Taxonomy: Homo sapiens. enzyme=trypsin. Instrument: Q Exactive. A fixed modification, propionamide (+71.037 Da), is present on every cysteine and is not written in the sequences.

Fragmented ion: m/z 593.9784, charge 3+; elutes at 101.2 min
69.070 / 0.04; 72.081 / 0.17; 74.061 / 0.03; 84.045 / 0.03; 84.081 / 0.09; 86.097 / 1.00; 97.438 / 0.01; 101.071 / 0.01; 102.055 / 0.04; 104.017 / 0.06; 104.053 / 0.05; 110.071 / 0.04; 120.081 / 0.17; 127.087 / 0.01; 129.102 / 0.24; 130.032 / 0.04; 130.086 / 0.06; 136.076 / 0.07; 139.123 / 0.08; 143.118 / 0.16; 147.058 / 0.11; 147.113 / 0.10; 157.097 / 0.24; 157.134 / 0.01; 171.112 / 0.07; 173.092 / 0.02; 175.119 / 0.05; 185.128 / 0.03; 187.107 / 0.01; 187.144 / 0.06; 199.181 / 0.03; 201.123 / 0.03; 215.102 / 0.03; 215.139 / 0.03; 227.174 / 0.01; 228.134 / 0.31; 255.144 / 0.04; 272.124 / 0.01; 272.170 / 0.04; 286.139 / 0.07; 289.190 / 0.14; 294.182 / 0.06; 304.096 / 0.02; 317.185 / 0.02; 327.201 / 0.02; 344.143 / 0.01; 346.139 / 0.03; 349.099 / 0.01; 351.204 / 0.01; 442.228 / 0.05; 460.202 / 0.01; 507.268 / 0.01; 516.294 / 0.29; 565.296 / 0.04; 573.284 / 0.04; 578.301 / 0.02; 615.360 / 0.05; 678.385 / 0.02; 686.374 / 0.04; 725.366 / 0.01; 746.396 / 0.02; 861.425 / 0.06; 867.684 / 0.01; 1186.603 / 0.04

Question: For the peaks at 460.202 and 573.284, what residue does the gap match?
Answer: A gap of 113.082 fits leucine or isoleucine (L/I), residue mass 113.084.

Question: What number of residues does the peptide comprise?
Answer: The peptide is 15 residues long.

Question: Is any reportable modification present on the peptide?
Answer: No.

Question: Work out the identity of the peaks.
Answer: 147.113 y1, 74.061 y1++, 294.182 y2, 565.296 y5, 678.385 y6, 173.092 b3++, 460.202 b4, 573.284 b5, 686.374 b6, 129.102 y1-H2O, 130.086 y1-NH3, 317.185 a3, 272.124 int GDV, 286.139 int IGD, 344.143 int DDI, 72.081 V immonium, 84.045 E-H2O immonium, 84.081 K-NH3 immonium, 86.097 L/I immonium, 102.055 E immonium, 120.081 F immonium

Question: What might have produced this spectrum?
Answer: TKDDIIICEIGDVFK - near certain, 99%

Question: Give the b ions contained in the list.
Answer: b3, b4, b5 and b6.

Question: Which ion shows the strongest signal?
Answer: The ion L/I immonium accounts for m/z 86.097: the immonium ion of leucine or isoleucine.

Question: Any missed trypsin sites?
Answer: missed=1; after K2.